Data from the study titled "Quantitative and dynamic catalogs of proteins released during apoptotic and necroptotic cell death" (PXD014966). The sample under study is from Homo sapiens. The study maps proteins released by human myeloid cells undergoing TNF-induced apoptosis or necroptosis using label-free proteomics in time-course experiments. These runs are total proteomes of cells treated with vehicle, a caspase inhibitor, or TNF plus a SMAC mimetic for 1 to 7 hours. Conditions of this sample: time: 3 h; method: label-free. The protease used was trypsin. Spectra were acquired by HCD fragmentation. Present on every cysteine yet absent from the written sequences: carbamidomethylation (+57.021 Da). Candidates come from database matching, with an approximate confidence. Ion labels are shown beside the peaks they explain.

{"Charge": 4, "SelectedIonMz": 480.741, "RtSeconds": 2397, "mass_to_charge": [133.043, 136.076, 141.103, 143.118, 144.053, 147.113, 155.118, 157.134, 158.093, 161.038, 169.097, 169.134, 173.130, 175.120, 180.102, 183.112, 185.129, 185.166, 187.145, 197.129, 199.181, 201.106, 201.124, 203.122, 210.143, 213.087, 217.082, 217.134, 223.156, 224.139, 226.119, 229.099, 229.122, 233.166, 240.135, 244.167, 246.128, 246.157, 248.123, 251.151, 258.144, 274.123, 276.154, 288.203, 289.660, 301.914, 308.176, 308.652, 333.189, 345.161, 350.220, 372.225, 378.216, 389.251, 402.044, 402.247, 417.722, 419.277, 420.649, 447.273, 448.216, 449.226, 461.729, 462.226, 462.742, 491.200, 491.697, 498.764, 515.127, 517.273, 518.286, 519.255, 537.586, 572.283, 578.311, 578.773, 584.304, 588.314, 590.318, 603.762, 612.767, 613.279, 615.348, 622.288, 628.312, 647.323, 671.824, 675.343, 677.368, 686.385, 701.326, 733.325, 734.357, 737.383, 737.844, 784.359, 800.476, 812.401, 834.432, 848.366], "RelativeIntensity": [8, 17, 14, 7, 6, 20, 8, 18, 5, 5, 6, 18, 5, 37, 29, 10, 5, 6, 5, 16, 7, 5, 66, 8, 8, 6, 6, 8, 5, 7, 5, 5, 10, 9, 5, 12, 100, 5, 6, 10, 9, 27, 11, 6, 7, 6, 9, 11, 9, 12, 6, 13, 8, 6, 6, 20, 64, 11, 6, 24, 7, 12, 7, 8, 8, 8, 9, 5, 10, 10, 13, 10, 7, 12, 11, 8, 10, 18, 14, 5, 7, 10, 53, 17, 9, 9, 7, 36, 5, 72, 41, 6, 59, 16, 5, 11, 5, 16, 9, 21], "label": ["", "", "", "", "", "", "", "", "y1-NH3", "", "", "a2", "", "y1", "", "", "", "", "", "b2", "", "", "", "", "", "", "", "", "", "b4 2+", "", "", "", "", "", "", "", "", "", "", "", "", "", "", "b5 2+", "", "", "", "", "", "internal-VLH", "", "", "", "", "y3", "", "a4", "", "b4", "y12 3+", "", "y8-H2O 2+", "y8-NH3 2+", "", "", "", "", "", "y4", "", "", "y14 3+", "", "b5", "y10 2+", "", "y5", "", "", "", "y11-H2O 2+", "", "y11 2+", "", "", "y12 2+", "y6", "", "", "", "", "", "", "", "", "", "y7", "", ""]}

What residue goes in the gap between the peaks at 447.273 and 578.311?
Gap of 131.038 observed, consistent with residue mass 131.040 for methionine (M).

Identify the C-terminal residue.
Arginine, symbol R.

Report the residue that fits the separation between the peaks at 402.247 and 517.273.
A gap of 115.026 fits aspartate (D), residue mass 115.027.

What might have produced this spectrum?
PVLHMVSSEQHSADLNR [99%]

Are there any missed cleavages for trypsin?
Missed sites: 0.

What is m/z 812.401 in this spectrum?
m/z 812.401 corresponds to y7, i.e. the last 7 residues (HSADLNR), charge 1+.